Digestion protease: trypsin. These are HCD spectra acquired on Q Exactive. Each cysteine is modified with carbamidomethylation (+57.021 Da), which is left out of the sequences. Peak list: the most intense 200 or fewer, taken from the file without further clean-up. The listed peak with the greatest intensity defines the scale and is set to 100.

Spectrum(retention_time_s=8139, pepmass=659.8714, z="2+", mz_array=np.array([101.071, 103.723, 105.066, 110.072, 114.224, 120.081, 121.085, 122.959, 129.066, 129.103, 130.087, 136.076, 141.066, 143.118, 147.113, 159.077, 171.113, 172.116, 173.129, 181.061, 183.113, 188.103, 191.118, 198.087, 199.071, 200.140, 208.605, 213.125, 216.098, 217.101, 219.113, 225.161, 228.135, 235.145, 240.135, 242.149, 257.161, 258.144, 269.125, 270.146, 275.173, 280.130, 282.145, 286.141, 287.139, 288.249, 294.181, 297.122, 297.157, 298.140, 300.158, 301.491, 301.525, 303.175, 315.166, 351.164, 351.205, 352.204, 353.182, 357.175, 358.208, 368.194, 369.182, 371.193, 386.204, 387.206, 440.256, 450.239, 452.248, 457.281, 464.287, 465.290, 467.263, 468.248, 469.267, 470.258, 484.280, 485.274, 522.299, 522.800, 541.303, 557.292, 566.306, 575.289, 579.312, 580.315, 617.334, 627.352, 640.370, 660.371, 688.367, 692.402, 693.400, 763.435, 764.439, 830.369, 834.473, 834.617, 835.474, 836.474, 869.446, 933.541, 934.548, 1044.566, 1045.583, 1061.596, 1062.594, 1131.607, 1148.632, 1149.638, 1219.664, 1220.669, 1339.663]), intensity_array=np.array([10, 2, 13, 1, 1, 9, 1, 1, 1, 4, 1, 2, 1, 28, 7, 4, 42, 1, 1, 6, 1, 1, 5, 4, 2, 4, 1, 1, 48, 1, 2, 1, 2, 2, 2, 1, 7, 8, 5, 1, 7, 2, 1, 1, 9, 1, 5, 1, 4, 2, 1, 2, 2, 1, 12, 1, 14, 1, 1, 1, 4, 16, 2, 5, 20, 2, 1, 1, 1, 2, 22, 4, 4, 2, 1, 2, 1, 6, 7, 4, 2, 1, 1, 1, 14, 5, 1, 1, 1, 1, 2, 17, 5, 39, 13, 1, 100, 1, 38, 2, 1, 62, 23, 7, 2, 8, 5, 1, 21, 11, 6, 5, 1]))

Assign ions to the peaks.
147.11 -> y1 +K, 294.18 -> y2 +F, 351.21 -> y3 +G, 464.29 -> y4 +L, 579.31 -> y5 +D, 692.40 -> y6 +L, 763.44 -> y7 +A, 834.47 -> y8 +A, 933.54 -> y9 +V, 1061.60 -> y10 +Q, 1148.63 -> y11 +S, 1219.66 -> y12 +A, 171.11 -> b2 +VA, 258.14 -> b3 +S, 386.20 -> b4 +Q, 485.27 -> b5 +V, 627.35 -> b7 +AA, 129.10 -> y1-H2O, 130.09 -> y1-NH3, 1044.57 -> y10-NH3, 522.30 -> y10-H2O++, 1131.61 -> y11-NH3, 566.31 -> y11-NH3++, 240.14 -> b3-H2O, 368.19 -> b4-H2O, 369.18 -> b4-NH3, 467.26 -> b5-H2O, 468.25 -> b5-NH3, 143.12 -> a2, 358.21 -> a4, 141.07 -> int. AS-H2O, 159.08 -> int. AS, 188.10 -> int. SQ-CO, 198.09 -> int. SQ-H2O, 200.14 -> int. QV-CO, 216.10 -> int. SQ, 228.14 -> int. QV, 242.15 -> int. VAA, 286.14 -> int. DLG, 297.16 -> int. SQV-H2O, 300.16 -> int. ALD, 315.17 -> int. SQV, 371.19 -> int. AALD, 101.07 -> imm Q, 120.08 -> imm F, 121.09 -> imm F isotope, 172.12 -> b2 isotope, 217.10 -> int. SQ isotope, 352.20 -> y3 isotope, 387.21 -> b4 isotope, 465.29 -> y4 isotope, 522.80 -> y10-H2O++ isotope, 580.32 -> y5 isotope, 693.40 -> y6 isotope, 764.44 -> y7 isotope, 835.47 -> y8 isotope, 836.47 -> y8 2nd isotope, 934.55 -> y9 isotope, 1062.59 -> y10 isotope, 1149.64 -> y11 isotope, 1220.67 -> y12 isotope

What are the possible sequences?
- VASQVAALDLGFK, 0.99

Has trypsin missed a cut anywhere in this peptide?
Missed cleavages: none.